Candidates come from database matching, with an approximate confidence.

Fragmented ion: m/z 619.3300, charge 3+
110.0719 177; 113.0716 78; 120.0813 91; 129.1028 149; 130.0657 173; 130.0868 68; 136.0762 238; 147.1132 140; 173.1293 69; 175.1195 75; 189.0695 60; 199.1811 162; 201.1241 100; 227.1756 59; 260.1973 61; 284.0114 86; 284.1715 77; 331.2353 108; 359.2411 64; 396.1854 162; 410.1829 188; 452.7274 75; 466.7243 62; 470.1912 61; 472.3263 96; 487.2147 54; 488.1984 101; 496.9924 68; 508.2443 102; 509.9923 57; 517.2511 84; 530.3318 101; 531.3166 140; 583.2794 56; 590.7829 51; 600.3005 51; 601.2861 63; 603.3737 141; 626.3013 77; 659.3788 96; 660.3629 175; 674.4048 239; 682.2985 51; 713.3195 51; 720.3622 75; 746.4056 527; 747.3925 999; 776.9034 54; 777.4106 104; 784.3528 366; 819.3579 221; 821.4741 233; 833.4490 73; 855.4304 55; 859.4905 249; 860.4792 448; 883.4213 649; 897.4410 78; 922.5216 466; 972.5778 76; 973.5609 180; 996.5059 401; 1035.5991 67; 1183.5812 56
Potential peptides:
- YKEEYAVLISEAQ[Deamidated]AIK (near certain, 99%)
Modified residues: deamidation on Q13 | Elemental formula: C85H134N18O28 | Error: +3.6 ppm | Matched intensity: 47% | Protein: Cytoplasmic dynein 1 heavy chain 1 (DYNC1H1, Q14204) | Residues: 3447-3462 | Order not shown by the fragments: Y1-Y5, A12-Q13
Peak assignments: {"y1-H2O+": 129.1028, "y1-NH3+": 130.0868, "immonium Y": 136.0762, "y1+": 147.1132, "internal-IS-CO": 173.1293, "internal-LI-CO": 199.1811, "internal-IS": 201.1241, "internal-LI": 227.1756, "y2+": 260.1973, "y3+": 331.2353, "y5+": 531.3166, "y6+": 660.3629, "b5+": 713.3195, "y7+": 747.3925, "b6+": 784.3528, "b15++": 855.4304, "y8+": 860.4792, "b7+": 883.4213, "y9+": 973.5609, "b8+": 996.5059}

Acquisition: This one is from Homo sapiens. The peptides result from digestion with trypsin. Fragmentation technique: HCD.